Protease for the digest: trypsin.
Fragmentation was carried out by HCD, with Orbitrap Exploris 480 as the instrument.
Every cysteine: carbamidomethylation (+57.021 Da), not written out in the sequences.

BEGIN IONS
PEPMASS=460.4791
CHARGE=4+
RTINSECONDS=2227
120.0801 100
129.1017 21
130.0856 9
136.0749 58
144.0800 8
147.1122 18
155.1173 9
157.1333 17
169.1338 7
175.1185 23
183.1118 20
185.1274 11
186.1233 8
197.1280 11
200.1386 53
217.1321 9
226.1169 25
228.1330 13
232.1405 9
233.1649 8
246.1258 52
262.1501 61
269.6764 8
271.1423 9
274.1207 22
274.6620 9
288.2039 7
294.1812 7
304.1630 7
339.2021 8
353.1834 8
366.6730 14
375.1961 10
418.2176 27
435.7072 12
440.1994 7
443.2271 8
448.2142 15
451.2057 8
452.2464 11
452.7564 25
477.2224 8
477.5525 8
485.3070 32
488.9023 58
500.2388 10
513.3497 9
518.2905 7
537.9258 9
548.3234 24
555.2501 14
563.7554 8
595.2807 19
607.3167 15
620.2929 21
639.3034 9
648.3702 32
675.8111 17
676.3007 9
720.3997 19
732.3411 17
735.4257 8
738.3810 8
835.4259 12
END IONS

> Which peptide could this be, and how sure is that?
NLFPQLQEHHFAN(+0.98)SR (99%)

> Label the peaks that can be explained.
ion	m/z
y1+	175.1185
y2+	262.1501
y4+	448.2142
y5+	595.2807
y6+	732.3411
y6++	366.6730
y9++	563.7554
y10++	620.2929
y12+++	488.9023
y13+++	537.9258
b2+	228.1330
b3+	375.1961
y11-NH3++	675.8111
a2+	200.1386
int PQL	339.2021
imm. F	120.0801

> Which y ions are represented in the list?
y1, y2, y4, y5, y6, y9, y10, y12 and y13.